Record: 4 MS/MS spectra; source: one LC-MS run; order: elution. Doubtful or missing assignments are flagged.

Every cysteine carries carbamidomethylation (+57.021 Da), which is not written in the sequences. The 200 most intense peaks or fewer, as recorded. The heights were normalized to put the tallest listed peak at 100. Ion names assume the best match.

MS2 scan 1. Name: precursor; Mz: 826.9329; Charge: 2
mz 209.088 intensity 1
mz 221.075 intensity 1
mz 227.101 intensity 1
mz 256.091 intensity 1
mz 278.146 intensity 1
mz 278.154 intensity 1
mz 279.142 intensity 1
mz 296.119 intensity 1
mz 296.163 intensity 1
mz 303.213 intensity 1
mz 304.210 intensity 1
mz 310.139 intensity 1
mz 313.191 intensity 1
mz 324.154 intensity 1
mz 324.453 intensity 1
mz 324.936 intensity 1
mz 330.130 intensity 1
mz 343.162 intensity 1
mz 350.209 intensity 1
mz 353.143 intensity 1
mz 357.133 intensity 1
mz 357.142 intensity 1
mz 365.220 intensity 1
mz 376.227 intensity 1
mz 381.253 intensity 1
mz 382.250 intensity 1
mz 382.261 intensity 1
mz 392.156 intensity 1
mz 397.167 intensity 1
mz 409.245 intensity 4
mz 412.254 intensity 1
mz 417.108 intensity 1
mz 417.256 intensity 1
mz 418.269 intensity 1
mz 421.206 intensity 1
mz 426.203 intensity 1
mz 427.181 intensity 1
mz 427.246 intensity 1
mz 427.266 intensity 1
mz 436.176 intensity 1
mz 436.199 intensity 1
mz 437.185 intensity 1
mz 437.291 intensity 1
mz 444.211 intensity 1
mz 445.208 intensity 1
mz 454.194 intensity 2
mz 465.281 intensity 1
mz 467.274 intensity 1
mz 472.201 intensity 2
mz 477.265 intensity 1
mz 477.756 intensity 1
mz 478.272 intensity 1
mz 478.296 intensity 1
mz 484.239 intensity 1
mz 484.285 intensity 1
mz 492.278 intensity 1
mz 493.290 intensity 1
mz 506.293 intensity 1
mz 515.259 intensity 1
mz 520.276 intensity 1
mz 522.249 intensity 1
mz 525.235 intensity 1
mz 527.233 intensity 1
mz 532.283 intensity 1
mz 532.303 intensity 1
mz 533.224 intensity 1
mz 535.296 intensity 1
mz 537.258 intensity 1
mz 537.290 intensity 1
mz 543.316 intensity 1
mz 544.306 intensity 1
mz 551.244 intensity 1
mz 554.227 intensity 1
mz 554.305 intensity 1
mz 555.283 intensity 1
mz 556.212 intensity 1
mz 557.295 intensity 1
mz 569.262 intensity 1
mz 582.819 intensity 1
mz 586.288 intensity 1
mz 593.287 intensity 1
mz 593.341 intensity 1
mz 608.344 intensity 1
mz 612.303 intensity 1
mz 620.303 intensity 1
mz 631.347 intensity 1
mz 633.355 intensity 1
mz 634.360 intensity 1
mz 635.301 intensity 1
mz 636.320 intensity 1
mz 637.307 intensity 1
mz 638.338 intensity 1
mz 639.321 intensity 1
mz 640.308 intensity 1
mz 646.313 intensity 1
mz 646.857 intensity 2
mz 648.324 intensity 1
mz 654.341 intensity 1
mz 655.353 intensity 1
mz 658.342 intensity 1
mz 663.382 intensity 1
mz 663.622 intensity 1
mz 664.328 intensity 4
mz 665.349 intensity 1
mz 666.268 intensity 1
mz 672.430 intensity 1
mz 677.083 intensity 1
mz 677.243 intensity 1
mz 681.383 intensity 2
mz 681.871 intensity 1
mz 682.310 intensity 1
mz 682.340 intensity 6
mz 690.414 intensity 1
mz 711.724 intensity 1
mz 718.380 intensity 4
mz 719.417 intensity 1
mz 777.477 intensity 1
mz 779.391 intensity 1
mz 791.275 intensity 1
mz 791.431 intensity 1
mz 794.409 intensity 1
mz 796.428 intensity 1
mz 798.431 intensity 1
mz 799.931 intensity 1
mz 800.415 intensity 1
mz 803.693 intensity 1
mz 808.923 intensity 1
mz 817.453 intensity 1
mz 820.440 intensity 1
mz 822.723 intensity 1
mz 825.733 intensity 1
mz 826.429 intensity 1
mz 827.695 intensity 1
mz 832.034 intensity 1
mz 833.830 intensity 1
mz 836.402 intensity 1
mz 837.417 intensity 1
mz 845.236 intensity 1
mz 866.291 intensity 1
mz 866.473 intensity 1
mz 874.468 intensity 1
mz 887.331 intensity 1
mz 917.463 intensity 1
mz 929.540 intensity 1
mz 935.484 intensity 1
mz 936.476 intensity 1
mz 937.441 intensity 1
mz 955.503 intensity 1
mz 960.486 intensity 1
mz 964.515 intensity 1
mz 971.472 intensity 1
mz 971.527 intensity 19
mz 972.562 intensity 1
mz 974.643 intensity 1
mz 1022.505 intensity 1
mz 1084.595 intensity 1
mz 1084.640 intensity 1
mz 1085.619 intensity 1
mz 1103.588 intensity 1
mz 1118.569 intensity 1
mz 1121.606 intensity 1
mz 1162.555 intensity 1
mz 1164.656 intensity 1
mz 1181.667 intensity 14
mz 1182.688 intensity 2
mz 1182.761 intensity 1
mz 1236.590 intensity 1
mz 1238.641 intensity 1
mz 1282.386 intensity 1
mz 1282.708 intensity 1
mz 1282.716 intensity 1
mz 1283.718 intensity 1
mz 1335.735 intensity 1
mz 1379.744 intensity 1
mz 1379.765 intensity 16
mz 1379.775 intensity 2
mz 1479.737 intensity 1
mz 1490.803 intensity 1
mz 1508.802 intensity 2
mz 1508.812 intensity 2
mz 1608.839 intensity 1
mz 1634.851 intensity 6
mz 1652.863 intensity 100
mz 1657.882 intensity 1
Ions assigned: 303.21 y2 +KR, 417.26 y3 +N, 532.28 y4 +D, 631.35 y5 +V, 718.38 y6 +S, 817.45 y7 +V, 874.47 y8 +G, 971.53 y9 +P, 1084.60 y10 +L, 1181.67 y11 +P, 1282.71 y12 +T, 1379.77 y13 +P, 1508.80 y14 +E, 798.43 y15^2+ +S, 472.20 b5, 569.26 b6 +P, 682.34 b7 +L, 779.39 b8 +P, 836.40 b9 +G, 935.48 b10 +V, 1022.51 b11 +S, 1236.59 b13 +VD, 515.26 y4-NH3, 800.42 y7-NH3, 477.27 y9-H2O^2+, 477.76 y9-NH3^2+, 1164.66 y11-NH3, 582.82 y11-NH3^2+, 633.36 y12-NH3^2+, 681.38 y13-H2O^2+, 681.87 y13-NH3^2+, 1490.80 y14-H2O, 256.09 b3-H2O, 353.14 b4-H2O, 454.19 b5-H2O, 551.24 b6-H2O, 664.33 b7-H2O, 917.46 b10-H2O, 1103.59 b12-H2O, 444.21 a5, 654.34 a7, 1652.86 prec, 365.22 int(PLPG), 409.25 int(PTPL), 506.29 int(PTPLP), 1283.72 y12 isotope
Sequences that fit:
- GSEPTPLPGVSVDNKR | 90%
Modifications: none | Matched intensity: 80% | Backbone bonds with an ion: 14 of 15 | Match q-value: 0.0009 | Precursor neutral mass: 1651.851 Da | Order not fixed by the main ion series: K15-R16

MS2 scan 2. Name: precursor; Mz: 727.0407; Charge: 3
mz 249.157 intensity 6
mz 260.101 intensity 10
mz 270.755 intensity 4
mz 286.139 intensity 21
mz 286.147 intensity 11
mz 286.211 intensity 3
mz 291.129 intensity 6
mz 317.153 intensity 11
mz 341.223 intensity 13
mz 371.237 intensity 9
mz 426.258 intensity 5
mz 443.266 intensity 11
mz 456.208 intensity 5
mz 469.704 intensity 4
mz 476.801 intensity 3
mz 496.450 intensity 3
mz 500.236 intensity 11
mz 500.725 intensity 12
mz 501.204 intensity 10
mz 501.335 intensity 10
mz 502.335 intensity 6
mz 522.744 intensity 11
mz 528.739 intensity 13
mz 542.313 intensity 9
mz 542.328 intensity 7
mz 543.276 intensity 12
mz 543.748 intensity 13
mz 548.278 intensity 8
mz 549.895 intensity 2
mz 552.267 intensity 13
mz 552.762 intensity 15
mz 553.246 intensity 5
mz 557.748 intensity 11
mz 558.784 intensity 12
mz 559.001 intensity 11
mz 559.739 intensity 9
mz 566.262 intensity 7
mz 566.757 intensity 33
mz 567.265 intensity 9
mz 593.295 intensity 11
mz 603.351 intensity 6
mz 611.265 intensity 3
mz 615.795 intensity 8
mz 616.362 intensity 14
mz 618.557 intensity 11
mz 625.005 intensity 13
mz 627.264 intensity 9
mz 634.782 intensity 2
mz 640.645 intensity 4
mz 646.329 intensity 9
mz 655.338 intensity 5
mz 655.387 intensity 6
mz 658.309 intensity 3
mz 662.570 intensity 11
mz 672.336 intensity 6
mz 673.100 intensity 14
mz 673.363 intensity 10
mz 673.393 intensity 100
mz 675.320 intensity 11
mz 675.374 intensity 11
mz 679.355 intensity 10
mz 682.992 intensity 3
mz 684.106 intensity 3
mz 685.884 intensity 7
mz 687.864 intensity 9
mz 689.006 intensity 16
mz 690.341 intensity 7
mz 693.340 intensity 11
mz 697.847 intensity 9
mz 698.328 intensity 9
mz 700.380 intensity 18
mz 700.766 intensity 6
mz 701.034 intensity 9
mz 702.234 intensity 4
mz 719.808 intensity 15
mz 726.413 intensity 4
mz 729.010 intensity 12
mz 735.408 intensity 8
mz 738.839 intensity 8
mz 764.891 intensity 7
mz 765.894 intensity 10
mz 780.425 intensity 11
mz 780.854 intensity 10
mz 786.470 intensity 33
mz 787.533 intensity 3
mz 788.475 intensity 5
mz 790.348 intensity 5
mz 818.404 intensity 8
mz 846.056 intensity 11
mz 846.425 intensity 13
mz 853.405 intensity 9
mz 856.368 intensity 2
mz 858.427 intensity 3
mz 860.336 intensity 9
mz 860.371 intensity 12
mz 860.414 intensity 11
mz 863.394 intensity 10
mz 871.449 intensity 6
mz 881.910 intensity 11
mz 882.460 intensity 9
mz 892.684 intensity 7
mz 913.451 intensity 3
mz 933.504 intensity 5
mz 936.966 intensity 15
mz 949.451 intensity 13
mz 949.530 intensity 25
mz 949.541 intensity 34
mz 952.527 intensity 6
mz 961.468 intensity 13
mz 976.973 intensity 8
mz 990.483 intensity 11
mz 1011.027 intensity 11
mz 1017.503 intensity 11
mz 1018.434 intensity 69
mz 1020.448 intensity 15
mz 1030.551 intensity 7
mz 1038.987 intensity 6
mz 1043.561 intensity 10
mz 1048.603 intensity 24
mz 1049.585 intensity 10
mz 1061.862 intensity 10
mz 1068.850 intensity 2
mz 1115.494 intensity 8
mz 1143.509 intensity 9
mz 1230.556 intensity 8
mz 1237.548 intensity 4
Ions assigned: 501.34 y4, 616.36 y5 +D, 673.39 y6 +G, 786.47 y7 +I, 949.54 y8 +Y, 1048.60 y9 +V, 1011.03 y17^2+, 675.32 b6, 1018.43 b9 +NDN, 566.26 b10^2+ +I, 1230.56 b11 +V, 615.80 b11^2+, 371.24 y3-NH3, 655.39 y6-H2O, 501.20 b9-NH3^2+, 557.75 b10-NH3^2+, 286.14 int(IGD), 502.34 y4 isotope
Sequences that fit:
- SAN[Deamidated]CLKNDNIVYIGDLIQK | 50%
- SANCLKNDN[Deamidated]IVYIGDLIQK | 30%
- SANCLKN[Deamidated]DNIVYIGDLIQK | 15%
Same sequence; the site is what is uncertain.
Precursor neutral mass: 2178.100 Da

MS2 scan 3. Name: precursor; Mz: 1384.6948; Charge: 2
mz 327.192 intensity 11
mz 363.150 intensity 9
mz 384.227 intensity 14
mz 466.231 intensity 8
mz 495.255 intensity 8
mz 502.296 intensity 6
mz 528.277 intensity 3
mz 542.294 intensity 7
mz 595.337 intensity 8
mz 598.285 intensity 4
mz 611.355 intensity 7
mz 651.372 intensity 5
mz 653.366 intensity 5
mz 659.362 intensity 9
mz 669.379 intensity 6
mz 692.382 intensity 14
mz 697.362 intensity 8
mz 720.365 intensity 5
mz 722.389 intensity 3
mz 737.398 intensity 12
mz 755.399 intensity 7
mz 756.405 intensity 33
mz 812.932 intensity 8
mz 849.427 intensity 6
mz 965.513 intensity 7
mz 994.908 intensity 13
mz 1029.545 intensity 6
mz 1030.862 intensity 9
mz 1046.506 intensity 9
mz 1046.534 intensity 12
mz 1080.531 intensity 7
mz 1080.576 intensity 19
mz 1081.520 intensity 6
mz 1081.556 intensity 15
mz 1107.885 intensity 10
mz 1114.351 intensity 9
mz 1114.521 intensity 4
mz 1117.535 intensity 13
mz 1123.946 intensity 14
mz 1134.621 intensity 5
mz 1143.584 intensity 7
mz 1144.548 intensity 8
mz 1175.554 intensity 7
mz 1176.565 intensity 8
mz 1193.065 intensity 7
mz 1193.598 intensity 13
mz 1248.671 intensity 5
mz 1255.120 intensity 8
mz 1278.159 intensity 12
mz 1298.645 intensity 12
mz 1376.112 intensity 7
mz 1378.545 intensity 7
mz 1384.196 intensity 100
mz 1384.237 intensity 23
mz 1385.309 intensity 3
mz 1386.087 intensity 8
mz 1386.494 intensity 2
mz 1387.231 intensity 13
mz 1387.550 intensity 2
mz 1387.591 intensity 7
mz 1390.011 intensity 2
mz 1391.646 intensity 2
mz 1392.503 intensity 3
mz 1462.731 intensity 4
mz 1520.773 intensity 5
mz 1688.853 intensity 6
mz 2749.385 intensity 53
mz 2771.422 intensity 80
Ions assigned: no ion series assigned
Sequences that fit: none found
Precursor neutral mass: 2767.375 Da

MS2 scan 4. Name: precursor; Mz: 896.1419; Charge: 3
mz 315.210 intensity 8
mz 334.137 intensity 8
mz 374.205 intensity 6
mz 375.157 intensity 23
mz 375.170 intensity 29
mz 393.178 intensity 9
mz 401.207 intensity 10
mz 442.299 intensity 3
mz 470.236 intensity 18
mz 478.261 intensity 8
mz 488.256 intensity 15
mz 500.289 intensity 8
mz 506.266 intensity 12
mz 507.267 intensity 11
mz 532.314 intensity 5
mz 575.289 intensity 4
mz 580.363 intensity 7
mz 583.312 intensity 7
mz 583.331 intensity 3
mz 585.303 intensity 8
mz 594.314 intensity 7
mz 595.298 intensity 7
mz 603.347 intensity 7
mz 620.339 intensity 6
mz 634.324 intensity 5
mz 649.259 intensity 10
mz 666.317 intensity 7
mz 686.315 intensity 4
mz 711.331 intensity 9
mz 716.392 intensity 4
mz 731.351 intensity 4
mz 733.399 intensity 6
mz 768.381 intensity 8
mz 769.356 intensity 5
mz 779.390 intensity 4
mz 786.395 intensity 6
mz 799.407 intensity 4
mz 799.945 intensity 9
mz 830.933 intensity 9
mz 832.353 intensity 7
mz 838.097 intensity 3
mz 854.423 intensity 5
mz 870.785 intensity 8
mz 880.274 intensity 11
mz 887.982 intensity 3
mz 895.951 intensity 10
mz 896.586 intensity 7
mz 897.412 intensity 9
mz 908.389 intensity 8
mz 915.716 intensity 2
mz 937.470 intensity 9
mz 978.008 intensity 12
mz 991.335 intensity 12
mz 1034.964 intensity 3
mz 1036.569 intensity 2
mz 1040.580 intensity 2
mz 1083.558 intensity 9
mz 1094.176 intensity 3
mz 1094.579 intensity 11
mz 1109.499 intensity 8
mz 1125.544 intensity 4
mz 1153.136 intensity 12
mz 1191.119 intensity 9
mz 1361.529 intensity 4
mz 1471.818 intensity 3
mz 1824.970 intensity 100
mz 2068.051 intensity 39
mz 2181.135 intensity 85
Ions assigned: 442.30 y4, 1040.58 y10, 799.95 y16^2+, 1824.97 y18 +PQ[Deamidated], 2068.05 y20 +NE, 2181.14 y21 +I, 1191.12 y23^2+ +SI, 393.18 b4, 506.27 b5 +I, 733.40 b7 +IN, 375.17 b4-H2O, 488.26 b5-H2O
Sequences that fit:
- SFASIINEPQ[Deamidated]GAIMSVGAGEQRPVVK | 65%
- SFASIINEPQGAIMSVGAGEQRPVVK with an M+1 precursor | 10%
- other | 25%
A deamidated peptide is hard to tell from a heavier isotope of the unmodified one.
Precursor neutral mass: 2685.404 Da

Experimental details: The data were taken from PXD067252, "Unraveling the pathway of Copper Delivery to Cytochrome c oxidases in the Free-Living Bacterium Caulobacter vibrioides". The analysed material came from Caulobacter vibrioides NA1000. Experimental condition: strain: NA1000; material: whole cells. Cleaved with trypsin. Instrument of acquisition: timsTOF Pro.